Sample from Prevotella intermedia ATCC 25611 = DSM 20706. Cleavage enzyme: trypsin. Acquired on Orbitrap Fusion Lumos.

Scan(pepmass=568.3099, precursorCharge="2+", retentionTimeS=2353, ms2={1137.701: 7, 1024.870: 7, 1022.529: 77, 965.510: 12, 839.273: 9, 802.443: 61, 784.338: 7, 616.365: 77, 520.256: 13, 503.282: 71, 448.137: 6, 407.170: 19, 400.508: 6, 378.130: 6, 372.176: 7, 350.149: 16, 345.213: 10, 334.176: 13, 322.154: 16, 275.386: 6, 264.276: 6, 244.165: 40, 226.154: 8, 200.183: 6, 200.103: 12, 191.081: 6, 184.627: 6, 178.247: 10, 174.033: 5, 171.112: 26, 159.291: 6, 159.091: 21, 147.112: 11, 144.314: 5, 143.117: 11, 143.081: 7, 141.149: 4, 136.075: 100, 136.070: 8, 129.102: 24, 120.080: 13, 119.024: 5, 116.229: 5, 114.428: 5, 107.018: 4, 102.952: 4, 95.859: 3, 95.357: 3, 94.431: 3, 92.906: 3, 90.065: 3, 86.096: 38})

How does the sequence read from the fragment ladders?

Precursor (2+) at m/z 568.3099: neutral mass 1134.605 Da.

Stepping through the y ions from the C-terminus, beginning from water plus a proton (19.018):
y1 147.112: +128.094 = K
y2 244.165: +97.053 = P
y3 345.213: +101.048 = T
y5 503.282: +158.069 = a gap (could be A + S, or G + T, in either order)
y6 616.365: +113.083 = L/I
y7 802.443: +186.078 = W
y8 965.510: +163.067 = Y
y9 1022.529: +57.019 = G
Delta mass, final y ion to intact peptide (MH+): 113.08 = L/I

Stepping through the b ions from the N-terminus, beginning from a proton (1.007):
b2 171.112: +170.105 = a gap (could be A + V, or G + L/I, in either order)
b3 334.176: +163.064 = Y
b4 520.256: +186.080 = W

That gives LGYWL[158.069]TPK; these steps do not settle the rest. Each L may be isoleucine.

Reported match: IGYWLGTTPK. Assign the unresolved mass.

- GT: calculated 158.069, observed 158.069
Total: 1134.607 Da calculated, 1134.605 Da from the precursor.

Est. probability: 0.99
Peak identities: 86.096 [immonium L/I], 129.102 [y1-H2O], 136.075 [immonium Y], 143.117 [a2], 147.112 [y1], 159.091 [immonium W], 171.112 [b2], 226.154 [y2-H2O], 244.165 [y2], 322.154 [internal YW-CO], 334.176 [b3], 345.213 [y3], 350.149 [internal YW], 407.170 [internal GYW], 503.282 [y5], 520.256 [b4], 616.365 [y6], 802.443 [y7], 965.510 [y8], 1022.529 [y9]